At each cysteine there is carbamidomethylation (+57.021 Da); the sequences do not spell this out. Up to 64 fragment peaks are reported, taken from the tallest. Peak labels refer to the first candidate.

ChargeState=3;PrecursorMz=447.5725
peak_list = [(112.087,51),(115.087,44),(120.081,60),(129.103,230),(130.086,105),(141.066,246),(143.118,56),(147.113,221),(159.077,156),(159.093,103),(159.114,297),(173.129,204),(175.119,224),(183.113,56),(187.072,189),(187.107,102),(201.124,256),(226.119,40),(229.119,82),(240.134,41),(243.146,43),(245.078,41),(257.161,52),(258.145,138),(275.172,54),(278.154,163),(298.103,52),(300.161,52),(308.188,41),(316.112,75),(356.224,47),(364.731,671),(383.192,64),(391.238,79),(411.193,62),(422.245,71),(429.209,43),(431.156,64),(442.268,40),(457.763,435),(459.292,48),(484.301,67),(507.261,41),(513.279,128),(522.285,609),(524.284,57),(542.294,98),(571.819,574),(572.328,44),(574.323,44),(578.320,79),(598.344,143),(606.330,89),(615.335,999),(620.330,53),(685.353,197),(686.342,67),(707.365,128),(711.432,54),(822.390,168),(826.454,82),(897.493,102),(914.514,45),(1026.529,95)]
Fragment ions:
y1 +R	175.119
y5²⁺	308.188
y6²⁺ +I	364.731
y7²⁺ +D	422.245
y8 +A	914.514
y8²⁺	457.763
y9²⁺ +E	522.285
y10²⁺ +V	571.819
y11²⁺ +S	615.335
y4-NH3	484.301
y5-NH3	598.344
y6-NH3	711.432
y7-NH3	826.454
y8-NH3	897.493
y9-NH3	1026.529
y9-H2O²⁺	513.279
y11-H2O²⁺	606.330
internal AD-CO	159.077
internal SV-CO	159.114
internal AD	187.072
internal SV	187.107
internal VE-CO	201.124
internal VE	229.119
internal EAD-H2O	298.103
internal EAD	316.112
imm(R-NH3)	112.087
Best candidate: [Gln->pyro-Glu]-QSVEADINGLRR (90%)
Molecular formula: C55H93N19O20; Mass error: +8.4 ppm; Matched intensity: 63%; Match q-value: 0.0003

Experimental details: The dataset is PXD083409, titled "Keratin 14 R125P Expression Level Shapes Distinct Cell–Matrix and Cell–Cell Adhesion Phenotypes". The sample is from Homo sapiens. Experimental condition: material: integrin adhesion complexes from keratinocytes; time: 72 h culture; extract: DTBP-crosslinked integrin adhesion complex isolation, in-gel trypsin digestion. The proteins had been digested by trypsin. Instrument of acquisition: Q Exactive HF.